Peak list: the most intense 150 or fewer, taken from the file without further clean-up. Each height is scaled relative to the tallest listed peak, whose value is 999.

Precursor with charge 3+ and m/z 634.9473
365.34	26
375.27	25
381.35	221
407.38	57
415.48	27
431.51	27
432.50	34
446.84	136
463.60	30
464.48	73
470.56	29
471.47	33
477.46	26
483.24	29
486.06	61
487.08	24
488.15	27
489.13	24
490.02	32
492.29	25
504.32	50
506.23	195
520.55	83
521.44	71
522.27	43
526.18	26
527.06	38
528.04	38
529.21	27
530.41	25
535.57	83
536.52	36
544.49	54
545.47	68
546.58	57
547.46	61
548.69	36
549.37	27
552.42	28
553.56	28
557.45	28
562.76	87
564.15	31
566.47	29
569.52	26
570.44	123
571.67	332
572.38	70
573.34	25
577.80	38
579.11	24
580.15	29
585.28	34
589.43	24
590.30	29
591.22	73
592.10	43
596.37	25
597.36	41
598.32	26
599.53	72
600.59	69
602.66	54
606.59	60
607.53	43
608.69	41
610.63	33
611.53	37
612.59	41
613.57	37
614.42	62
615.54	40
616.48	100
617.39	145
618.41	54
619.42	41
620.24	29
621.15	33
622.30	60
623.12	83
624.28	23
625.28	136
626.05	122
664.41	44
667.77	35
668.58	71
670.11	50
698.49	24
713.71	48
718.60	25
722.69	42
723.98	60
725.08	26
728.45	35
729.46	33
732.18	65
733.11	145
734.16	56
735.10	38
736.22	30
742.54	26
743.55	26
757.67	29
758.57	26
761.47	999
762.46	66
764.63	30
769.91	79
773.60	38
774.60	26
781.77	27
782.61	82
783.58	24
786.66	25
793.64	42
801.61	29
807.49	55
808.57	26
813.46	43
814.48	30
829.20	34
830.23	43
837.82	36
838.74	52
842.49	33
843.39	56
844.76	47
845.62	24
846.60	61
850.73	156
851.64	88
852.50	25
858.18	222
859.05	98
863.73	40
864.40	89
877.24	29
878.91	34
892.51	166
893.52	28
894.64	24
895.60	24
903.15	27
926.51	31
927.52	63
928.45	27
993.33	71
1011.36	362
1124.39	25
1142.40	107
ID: C(+71.04)AEESTDGFMPDLAFAK
Match confidence: moderate
Neutral mass: 1901.820 Da
Annotation:
365.34: y(3)
375.27: b(3)
381.35: y(7)²⁺
446.84: y(8)²⁺
506.23: b(9)²⁺
520.55: y(9)²⁺
562.76: b(10)-H2O²⁺
571.67: b(10)²⁺
591.22: b(5)
761.47: y(7)
762.46: y(7) iso1
864.40: b(8)
892.51: y(8)
893.52: y(8) iso1
1011.36: b(9)
1142.40: b(10)

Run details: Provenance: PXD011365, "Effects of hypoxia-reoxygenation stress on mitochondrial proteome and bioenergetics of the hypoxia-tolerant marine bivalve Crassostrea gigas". The sample analysed here came from Magallana gigas. Recorded for this sample: material: gill mitochondria; extract: phosphoprotein-enriched mitochondrial proteins. Digestion protease: trypsin. The fragmentation method was CID. Fragment masses are of low resolution, good to about 0.5 m/z.